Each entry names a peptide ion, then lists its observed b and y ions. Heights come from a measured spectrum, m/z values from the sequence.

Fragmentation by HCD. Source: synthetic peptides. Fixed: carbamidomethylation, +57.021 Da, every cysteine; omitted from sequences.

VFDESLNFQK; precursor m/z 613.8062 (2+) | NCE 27
147.11	50	y1
247.14	300	b2
275.17	40	y2
362.17	140	b3
422.24	70	y3
491.21	30	b4
536.28	130	y4
564.27	80	y9++
649.37	90	y5
736.40	240	y6
865.44	200	y7
980.47	999	y8
1127.54	210	y9

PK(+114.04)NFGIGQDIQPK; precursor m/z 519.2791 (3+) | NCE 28
147.11	20	y1
244.17	360	y2
301.16	20	b4++
329.67	160	b5++
340.20	30	b2
364.70	50	y6++
386.21	60	b6++
393.21	60	y7++
414.72	20	b7++
449.75	30	y8++
454.24	40	b3
478.75	10	b8++
485.31	160	y4
536.26	60	b9++
600.34	519	y5
658.33	999	b5
728.39	200	y6
771.41	400	b6
785.42	799	y7
828.44	80	b7
898.50	50	y8
956.49	10	b8
1071.52	30	b9

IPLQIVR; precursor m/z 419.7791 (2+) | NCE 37
175.12	290	y1
211.14	250	b2
274.19	90	y2
363.24	170	y6++
387.27	260	y3
452.29	70	b4
515.33	959	y4
628.41	999	y5
725.47	559	y6

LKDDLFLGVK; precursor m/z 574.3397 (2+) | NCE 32
147.11	160	y1
242.19	180	b2
246.18	50	y2
303.20	200	y3
357.21	70	b3
416.29	130	y4
472.24	40	b4
517.80	639	y9++
563.36	100	y5
585.32	20	b5
676.44	120	y6
732.39	50	b6
791.47	150	y7
845.48	10	b7
902.50	30	b8
906.49	999	y8
1001.57	30	b9
1034.59	90	y9